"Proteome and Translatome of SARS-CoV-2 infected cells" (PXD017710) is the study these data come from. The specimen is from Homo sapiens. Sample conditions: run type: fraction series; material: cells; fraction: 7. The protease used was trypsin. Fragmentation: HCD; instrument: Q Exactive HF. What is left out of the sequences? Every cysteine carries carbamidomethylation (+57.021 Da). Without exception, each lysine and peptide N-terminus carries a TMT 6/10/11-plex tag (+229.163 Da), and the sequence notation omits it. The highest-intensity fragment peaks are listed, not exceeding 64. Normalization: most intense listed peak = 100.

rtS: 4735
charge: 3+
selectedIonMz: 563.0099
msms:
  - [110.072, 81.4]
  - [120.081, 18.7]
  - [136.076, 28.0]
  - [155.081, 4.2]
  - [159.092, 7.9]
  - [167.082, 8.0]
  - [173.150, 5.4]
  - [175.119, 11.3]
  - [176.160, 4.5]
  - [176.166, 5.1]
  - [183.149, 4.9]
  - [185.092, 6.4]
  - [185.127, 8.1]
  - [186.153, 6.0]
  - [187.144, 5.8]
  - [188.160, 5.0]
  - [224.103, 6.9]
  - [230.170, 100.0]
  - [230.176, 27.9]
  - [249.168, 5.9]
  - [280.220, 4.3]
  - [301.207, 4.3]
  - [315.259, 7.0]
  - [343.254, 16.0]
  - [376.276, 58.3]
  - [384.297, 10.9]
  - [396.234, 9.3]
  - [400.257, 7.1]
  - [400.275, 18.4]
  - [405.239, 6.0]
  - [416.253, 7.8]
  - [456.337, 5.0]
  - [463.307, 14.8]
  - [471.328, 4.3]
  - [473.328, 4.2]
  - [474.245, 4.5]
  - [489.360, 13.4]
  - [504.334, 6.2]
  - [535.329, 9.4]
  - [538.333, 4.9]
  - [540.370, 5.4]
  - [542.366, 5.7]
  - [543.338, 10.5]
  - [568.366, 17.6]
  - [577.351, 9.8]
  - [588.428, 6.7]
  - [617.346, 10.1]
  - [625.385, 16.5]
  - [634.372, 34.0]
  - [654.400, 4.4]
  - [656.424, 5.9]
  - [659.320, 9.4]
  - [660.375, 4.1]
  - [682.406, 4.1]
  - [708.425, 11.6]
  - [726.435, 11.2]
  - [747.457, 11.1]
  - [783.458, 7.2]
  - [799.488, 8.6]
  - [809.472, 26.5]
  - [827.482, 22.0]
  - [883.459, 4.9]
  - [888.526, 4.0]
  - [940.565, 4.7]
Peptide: LGPAGTTILGNSK
Match confidence: 0.99
Modified residues: only the fixed ones
Chemical formula: C69[13C]8H133N17[15N]2O22
Monoisotopic mass: 1686.0082 Da
Precursor mass error: -0.2 ppm
Protein: Erythroid differentiation-related factor 1 (EDRF1, Q3B7T1)
Location: 87-99
Protein's organism: Homo sapiens
Neutral mass: 1686.008 Da
Residues the ladder does not order: P3-A4
Assigned peaks: tag ion 230.170, a1 315.259, b1 343.254, y1 376.276, b2 400.275, y2 463.307, a4 540.370, b4 568.366, y3 577.351, y4-NH3 617.346, b5 625.385, y4 634.372, b6-H2O 708.425, b6 726.435, y5 747.457, a7 799.488, b7-H2O 809.472, b7 827.482, b8 940.565